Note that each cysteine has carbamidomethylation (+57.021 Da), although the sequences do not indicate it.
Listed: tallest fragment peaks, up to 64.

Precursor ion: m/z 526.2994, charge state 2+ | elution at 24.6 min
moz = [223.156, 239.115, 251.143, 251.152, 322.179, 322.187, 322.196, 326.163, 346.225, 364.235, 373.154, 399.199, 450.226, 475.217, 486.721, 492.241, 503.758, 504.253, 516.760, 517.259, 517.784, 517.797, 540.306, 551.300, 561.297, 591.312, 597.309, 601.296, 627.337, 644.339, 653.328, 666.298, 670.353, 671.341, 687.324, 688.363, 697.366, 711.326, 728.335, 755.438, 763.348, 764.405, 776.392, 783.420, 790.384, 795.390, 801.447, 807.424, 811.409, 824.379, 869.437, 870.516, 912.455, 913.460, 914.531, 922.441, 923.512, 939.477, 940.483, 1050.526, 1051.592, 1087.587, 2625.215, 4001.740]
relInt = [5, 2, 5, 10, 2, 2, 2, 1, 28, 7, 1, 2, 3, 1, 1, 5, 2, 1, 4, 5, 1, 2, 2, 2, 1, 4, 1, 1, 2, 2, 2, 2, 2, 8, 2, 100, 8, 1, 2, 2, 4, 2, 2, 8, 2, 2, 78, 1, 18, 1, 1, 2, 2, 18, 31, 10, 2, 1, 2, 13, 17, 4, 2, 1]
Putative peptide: HLLPVETSR (firm, 99%)
Elemental formula: C46H78N14O14
Calculated mass: 1050.5822 Da
Error: +2.0 ppm
Bonds covered: 5 of 8
Precursor neutral mass: 1050.584 Da
Order taken from the database: E6-R9
Peaks accounted for: [(492.241, "y4"), (591.312, "y5 +V"), (688.363, "y6 +P"), (801.447, "y7 +L"), (914.531, "y8 +L"), (251.152, "b2 +HL"), (364.235, "b3 +L"), (475.217, "y4-NH3"), (670.353, "y6-H2O"), (671.341, "y6-NH3"), (346.225, "b3-H2O"), (223.156, "a2"), (517.784, "precursor-NH3^2"), (1051.592, "precursor")]

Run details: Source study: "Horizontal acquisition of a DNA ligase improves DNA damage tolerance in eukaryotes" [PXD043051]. Sample species: Adineta vaga. Conditions of this sample: material: whole animal soluble protein extract. Protease for the digest: trypsin. Instrument for these spectra: timsTOF Pro.